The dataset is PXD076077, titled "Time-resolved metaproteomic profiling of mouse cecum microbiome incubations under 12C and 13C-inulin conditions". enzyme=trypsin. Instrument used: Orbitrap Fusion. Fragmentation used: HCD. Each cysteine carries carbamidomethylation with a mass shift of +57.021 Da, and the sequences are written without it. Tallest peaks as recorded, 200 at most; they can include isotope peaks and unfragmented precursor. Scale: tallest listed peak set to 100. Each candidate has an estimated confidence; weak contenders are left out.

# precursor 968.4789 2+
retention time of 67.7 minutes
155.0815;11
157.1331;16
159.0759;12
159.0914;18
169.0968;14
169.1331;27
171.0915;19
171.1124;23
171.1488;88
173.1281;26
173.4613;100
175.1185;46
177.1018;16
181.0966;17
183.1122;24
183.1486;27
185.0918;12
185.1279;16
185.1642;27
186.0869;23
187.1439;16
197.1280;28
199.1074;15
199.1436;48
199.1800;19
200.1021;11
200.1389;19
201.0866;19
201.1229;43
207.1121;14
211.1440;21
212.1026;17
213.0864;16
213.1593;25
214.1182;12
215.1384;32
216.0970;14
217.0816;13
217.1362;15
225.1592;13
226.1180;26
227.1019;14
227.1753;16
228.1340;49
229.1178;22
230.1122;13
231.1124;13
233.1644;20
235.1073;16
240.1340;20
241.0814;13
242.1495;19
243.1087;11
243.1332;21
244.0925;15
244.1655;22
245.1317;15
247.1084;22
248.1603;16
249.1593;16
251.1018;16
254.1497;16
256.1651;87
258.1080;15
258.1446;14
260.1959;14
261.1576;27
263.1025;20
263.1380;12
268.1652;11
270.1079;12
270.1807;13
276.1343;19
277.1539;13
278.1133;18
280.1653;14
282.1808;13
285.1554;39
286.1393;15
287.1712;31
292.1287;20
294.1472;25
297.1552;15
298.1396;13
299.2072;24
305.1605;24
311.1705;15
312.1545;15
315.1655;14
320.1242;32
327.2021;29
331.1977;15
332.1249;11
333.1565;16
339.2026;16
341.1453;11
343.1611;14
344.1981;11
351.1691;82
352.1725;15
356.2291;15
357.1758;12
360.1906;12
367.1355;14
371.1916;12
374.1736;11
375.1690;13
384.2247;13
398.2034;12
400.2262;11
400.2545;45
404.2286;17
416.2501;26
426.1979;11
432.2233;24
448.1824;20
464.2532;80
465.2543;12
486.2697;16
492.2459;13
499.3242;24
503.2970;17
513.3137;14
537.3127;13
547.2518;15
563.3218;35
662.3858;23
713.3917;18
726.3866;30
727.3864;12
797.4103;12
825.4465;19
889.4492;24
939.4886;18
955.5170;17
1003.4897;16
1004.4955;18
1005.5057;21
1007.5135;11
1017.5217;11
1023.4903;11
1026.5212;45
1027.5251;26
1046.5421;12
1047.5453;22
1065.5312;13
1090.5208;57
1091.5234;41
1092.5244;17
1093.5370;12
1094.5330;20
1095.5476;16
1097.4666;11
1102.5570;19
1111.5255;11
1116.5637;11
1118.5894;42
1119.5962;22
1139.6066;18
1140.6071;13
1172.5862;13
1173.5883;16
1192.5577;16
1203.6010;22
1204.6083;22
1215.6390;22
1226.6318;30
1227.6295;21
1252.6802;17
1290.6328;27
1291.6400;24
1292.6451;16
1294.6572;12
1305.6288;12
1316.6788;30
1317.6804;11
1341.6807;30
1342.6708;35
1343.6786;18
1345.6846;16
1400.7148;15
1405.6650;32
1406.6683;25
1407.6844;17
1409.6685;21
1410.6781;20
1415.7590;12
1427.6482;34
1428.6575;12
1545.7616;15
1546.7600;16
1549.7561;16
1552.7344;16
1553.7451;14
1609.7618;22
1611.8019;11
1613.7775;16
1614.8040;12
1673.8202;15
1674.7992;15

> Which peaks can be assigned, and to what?
294.1472: y2+ +M[+15.9949]K, 351.1691: y3+ +G, 464.2532: y4+ +L, 563.3218: y5+ +V, 726.3866: y6+ +Y, 889.4492: y7+ +Y, 1003.4897: y8+ +N, 1090.5208: y9+ +S, 1203.6010: y10+ +L, 1290.6328: y11+ +S, 1405.6650: y12+ +D, 1552.7344: y13+ +F, 1609.7618: y14+ +G, 199.1436: b2+ +VV, 256.1651: b3+ +G, 327.2021: b4+ +A, 384.2247: b5+ +G, 287.1712: y3-CH4SO+, 333.1565: y3-H2O+, 400.2545: y4-CH4SO+, 499.3242: y5-CH4SO+, 662.3858: y6-CH4SO+, 825.4465: y7-CH4SO+, 939.4886: y8-CH4SO+, 1026.5212: y9-CH4SO+, 1139.6066: y10-CH4SO+, 1226.6318: y11-CH4SO+, 1545.7616: y14-CH4SO+, 1673.8202: y16-CH4SO+, 1192.5577: b12-H2O+, 171.1488: a2+, 299.2072: a4+, 356.2291: a5+, 186.0869: internal GAG, 228.1340: internal VGA, 270.1807: internal VLG, 276.1343: internal AGF, 285.1554: internal VGAG, 297.1552: internal LSN-H2O, 315.1655: internal LSN, 320.1242: internal GFD, 352.1725: y3+ iso1, 465.2543: y4+ iso1, 727.3864: y6+ iso1, 1004.4955: y8+ iso1, 1005.5057: y8+ iso2, 1027.5251: y9-CH4SO+ iso1, 1091.5234: y9+ iso1, 1092.5244: y9+ iso2, 1093.5370: y9+ iso3, 1140.6071: y10-CH4SO+ iso1, 1204.6083: y10+ iso1, 1227.6295: y11-CH4SO+ iso1, 1291.6400: y11+ iso1, 1292.6451: y11+ iso2, 1406.6683: y12+ iso1, 1546.7600: y14-CH4SO+ iso1, 1553.7451: y13+ iso1

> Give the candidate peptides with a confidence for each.
VVGAGFDSLSNYYVLGM[+15.9949]K (confidence 99%)

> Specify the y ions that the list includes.
y2, y3, y4, y5, y6, y7, y8, y9, y10, y11, y12, y13 and y14.